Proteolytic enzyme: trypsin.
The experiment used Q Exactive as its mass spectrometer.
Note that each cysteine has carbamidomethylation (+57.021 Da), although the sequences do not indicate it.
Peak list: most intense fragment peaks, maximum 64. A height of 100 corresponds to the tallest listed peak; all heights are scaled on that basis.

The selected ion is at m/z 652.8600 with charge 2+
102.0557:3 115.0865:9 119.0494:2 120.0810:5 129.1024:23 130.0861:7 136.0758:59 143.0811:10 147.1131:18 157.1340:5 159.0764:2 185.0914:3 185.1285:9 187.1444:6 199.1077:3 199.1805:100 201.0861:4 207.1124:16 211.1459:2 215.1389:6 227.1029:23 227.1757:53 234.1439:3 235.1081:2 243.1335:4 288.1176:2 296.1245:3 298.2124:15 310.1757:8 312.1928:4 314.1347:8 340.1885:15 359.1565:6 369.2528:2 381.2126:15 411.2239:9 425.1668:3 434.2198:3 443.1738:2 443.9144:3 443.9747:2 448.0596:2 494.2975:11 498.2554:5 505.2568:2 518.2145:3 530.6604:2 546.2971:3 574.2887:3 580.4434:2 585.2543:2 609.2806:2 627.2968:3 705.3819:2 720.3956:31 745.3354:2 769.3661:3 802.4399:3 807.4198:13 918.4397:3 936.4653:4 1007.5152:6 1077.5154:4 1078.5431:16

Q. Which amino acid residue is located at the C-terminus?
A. The residue is lysine (K).

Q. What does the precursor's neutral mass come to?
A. Mass (neutral) 1303.705 Da, computed as (m/z − 1.00728) × 2.

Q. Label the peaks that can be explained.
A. 147.11 y1 +K, 310.18 y2 +Y, 381.21 y3 +A, 494.30 y4 +I, 720.40 y6 +PE, 807.42 y7 +S, 936.47 y8 +E, 1007.52 y9 +A, 1078.54 y10 +A, 227.18 b2 +LL, 298.21 b3 +A, 369.25 b4 +A, 129.10 y1-18, 130.09 y1-17, 199.18 a2, 115.09 int(AA-28), 143.08 int(AA), 157.13 int(LA-28), 185.09 int(SP), 185.13 int(LA), 199.11 int(PE-28), 201.09 int(AE), 207.11 int(AY-28), 215.14 int(EI-28), 227.10 int(PE), 235.11 int(AY), 243.13 int(EI), 288.12 int(AES), 296.12 int(ESP-18), 314.13 int(ESP), 340.19 int(PEI), 359.16 int(AAES), 411.22 int(PEIA), 574.29 int(PEIAY), 102.06 imm. E, 136.08 imm. Y

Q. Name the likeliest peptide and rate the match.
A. LLAAESPEIAYK, almost certain, 99%